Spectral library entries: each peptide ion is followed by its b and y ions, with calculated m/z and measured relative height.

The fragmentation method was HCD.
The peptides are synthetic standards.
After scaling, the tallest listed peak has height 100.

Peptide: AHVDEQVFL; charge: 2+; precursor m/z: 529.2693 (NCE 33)
132.10 17 y1
209.10 15 b2
276.62 2 b5²⁺
279.17 42 y2
308.17 17 b3
340.65 6 b6²⁺
390.19 1 b7²⁺
423.20 11 b4
552.24 22 b5
680.30 100 b6
779.37 56 b7
926.44 4 b8

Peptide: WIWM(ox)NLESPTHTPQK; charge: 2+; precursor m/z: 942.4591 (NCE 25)
300.17 18 b2
372.22 51 y3
473.27 15 y4
486.25 7 b3
610.33 6 y5
633.29 12 b4
699.84 4 y12²⁺
747.33 6 b5
792.88 100 y13²⁺
808.43 27 y7
849.42 7 y14²⁺
860.41 11 b6
895.46 43 y8
989.45 11 b7
1024.51 37 y9
1137.59 7 y10
1251.63 27 y11
1398.67 7 y12
1411.65 4 b11
1512.69 16 b12
1584.75 7 y13

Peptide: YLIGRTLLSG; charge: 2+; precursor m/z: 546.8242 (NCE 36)
163.07 20 y2
276.16 2 y3
277.15 18 b2
352.71 1 b6²⁺
390.24 1 b3
447.26 1 b4
603.36 3 b5
646.39 2 y6
703.41 38 y7
704.41 17 b6
816.49 100 y8
817.49 48 b7
929.58 14 y9
930.58 13 b8

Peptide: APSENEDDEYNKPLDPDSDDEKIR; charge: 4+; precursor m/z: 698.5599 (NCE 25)
169.10 22 b2
175.12 5 y1
208.65 3 y3²⁺
256.13 6 b3
273.17 10 y4²⁺
288.20 4 y2
330.69 10 y5²⁺
385.17 7 b4
388.20 4 y6²⁺
416.30 4 y3
431.72 39 y7²⁺
467.23 11 y12³⁺
489.23 1 y8²⁺
499.21 4 b5
509.93 4 y13³⁺
537.76 100 y9²⁺
545.34 5 y4
547.94 3 y14³⁺
595.27 9 y10²⁺
602.30 9 y15³⁺
628.26 3 b6
645.31 13 y16³⁺
651.81 3 y11²⁺
660.37 5 y5
683.65 8 y17³⁺
696.78 1 b12²⁺
700.34 70 y12²⁺
721.99 7 y18³⁺
743.28 4 b7
745.31 1 b13²⁺
764.39 6 y13²⁺
765.01 4 y19³⁺
775.39 4 y6
801.85 1 b14²⁺
803.02 14 y20³⁺
821.41 6 y14²⁺
846.04 4 y21³⁺
858.31 6 b8
859.36 27 b15²⁺
862.43 7 y7
873.04 1 b23³⁺
875.05 26 y22³⁺
902.94 3 y15²⁺
907.40 4 y23³⁺
965.40 6 b17²⁺
967.46 1 y16²⁺
977.45 2 y8
987.35 7 b9
1024.97 1 y17²⁺
1066.43 1 b19²⁺
1074.51 8 y9
1082.49 3 y18²⁺
1123.95 1 b20²⁺
1147.01 1 y19²⁺
1150.42 4 b10
1188.47 1 b21²⁺
1189.53 2 y10
1204.03 1 y20²⁺
1264.46 4 b11
1392.56 1 b12
1399.67 1 y12

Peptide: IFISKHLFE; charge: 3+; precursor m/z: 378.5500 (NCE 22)
148.06 13 y1
261.16 21 b2
295.13 13 y2
363.72 8 b6²⁺
380.70 6 y6²⁺
408.21 1 y3
420.26 3 b7²⁺
437.25 61 y7²⁺
510.78 100 y8²⁺
545.27 4 y4
673.37 6 y5
726.43 20 b6
760.40 56 y6
839.51 1 b7
873.48 9 y7

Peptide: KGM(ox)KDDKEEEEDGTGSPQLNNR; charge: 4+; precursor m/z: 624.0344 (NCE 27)
167.08 1 b3²⁺
175.12 1 y1
258.65 2 y4²⁺
289.16 2 y2
322.68 1 y5²⁺
333.16 1 b3
371.20 100 y6²⁺
403.20 18 y3
410.21 1 b7²⁺
414.72 3 y7²⁺
443.23 1 y8²⁺
461.25 1 b4
474.73 1 b8²⁺
484.20 1 b12³⁺
503.21 1 b13³⁺
516.29 31 y4
536.89 2 b14³⁺
539.25 1 b9²⁺
555.90 2 b15³⁺
576.28 1 b5
584.91 4 b16³⁺
603.77 2 b10²⁺
617.26 3 b17³⁺
644.35 15 y5
659.95 1 b18³⁺
668.29 2 b11²⁺
691.31 2 b6
697.64 1 b19³⁺
725.80 4 b12²⁺
741.40 32 y6
754.31 6 b13²⁺
773.34 1 y14²⁺
804.84 7 b14²⁺
828.43 1 y7
833.35 18 b15²⁺
876.87 40 b16²⁺
885.45 2 y8
925.39 1 b17²⁺
989.42 4 b18²⁺

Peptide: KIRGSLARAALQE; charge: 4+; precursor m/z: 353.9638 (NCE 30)
148.06 22 y1
294.86 3 b8³⁺
318.54 2 b9³⁺
342.22 19 b10³⁺
379.91 8 b11³⁺
441.79 11 b8²⁺
455.31 4 b4
477.30 17 b9²⁺
512.82 100 b10²⁺
569.36 23 b11²⁺